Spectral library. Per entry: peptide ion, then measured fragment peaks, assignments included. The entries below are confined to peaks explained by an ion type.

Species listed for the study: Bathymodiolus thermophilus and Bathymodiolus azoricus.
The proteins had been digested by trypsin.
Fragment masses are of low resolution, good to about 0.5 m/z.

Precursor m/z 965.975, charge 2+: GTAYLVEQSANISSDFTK
395.31,0.15[y3] 488.27,0.13[b5-H2O] 506.28,0.08[b5] 510.31,0.14[y4] 587.38,0.23[b6-H2O]
597.42,0.34[y5] 598.29,0.10[y5 M+1] 605.37,0.13[b6] 684.41,1.00[y6] 685.37,0.42[y6 M+1]
716.48,0.16[b7-H2O] 734.38,0.08[b7] 797.50,0.19[y7] 845.56,0.09[b8-NH3] 862.45,0.18[b8]
863.43,0.08[b8 M+1] 911.51,0.43[y8] 912.51,0.27[y8 M+1] 982.58,0.32[y9] 983.53,0.25[y9 M+1]
1002.53,0.11[b10-H2O] 1020.49,0.12[b10] 1069.61,0.47[y10] 1134.65,0.08[b11] 1180.67,0.18[y11-NH3]
1181.60,0.07[y11-NH3 M+1] 1197.71,0.28[y11] 1229.71,0.12[b12-H2O] 1247.66,0.59[b12] 1309.66,0.17[y12-NH3]
1310.68,0.07[y12-NH3 M+1] 1316.74,0.09[b13-H2O] 1326.59,0.37[y12] 1334.68,0.27[b13] 1335.65,0.17[b13 M+1]
1425.66,0.14[y13] 1536.74,0.11[b15] 1537.82,0.09[b15 M+1] 1538.85,0.09[y14] 1684.95,0.12[y15-NH3]
1784.94,0.10[b17]
Conf.: 99%

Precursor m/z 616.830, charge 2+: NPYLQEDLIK
357.17,0.07[b3-H2O] 375.33,0.18[b3] 460.38,0.07[a4] 488.34,0.14[y4 or b4] 511.49,0.18[y8(2+)]
559.78,0.40[y9(2+)] 588.38,0.07[a5] 607.66,1.00[precursor-H2O(2+)] 727.50,0.09[y6-H2O or b6-H2O] 745.42,0.46[y6]
746.52,0.17[y6 M+1] 858.54,0.29[y7] 859.67,0.13[y7 M+1] 1021.57,0.14[y8] 1086.57,0.08[b9]
Conf.: 99%

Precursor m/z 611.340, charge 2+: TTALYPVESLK
175.14,0.04[a2] 185.15,0.06[b2-H2O] 203.17,0.05[b2] 256.18,0.16[b3-H2O] 274.30,0.12[b3]
288.34,0.04[y5(2+)] 347.27,0.04[y3] 369.36,0.09[b4-H2O] 387.34,0.28[b4] 476.27,0.04[y4]
510.46,0.12[y9(2+)] 532.28,0.17[b5-H2O] 533.22,0.06[b5-H2O M+1] 550.29,0.28[b5] 551.35,0.09[b5 M+1]
558.37,0.03[y5-NH3] 602.19,0.65[precursor-H2O(2+)] 672.45,0.84[y6] 673.47,0.23[y6 M+1] 835.50,1.00[y7]
836.49,0.26[y7 M+1] 948.63,0.24[y8] 949.60,0.09[y8 M+1] 1002.60,0.04[y9-NH3] 1019.59,0.44[y9]
1020.60,0.16[y9 M+1]
Conf.: 99%